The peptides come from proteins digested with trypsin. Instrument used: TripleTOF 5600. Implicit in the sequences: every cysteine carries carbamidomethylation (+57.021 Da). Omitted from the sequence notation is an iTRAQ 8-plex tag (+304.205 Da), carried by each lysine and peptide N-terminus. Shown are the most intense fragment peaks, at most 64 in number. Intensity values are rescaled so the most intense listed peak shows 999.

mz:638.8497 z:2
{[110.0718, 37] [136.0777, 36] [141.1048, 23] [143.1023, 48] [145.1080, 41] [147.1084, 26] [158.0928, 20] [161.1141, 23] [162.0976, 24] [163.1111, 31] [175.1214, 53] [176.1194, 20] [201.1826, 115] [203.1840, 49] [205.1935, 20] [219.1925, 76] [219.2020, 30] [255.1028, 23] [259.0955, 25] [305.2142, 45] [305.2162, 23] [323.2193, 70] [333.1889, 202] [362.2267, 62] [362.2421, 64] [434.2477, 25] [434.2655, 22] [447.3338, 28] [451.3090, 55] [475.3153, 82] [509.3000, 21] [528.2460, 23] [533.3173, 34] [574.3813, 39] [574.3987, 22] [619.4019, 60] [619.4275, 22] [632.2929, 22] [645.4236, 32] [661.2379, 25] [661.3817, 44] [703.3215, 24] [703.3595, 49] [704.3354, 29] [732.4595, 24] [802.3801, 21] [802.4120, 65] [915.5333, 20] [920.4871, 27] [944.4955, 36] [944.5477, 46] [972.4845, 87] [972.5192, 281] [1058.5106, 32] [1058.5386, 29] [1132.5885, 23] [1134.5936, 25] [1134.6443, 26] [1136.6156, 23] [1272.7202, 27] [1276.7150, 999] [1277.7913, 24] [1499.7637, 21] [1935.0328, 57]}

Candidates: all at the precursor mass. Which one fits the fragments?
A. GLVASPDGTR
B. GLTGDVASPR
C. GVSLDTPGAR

Best fit: A

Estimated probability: 99%
Fragment assignments: 175.12 y1, 333.19 y3, 632.29 y6, 802.41 y8, 475.32 b2, 574.38 b3, 645.42 b4, 732.46 b5, 944.55 b7, 158.09 y1-NH3, 528.25 y5-NH3, 1276.72 p, 305.21 intact tag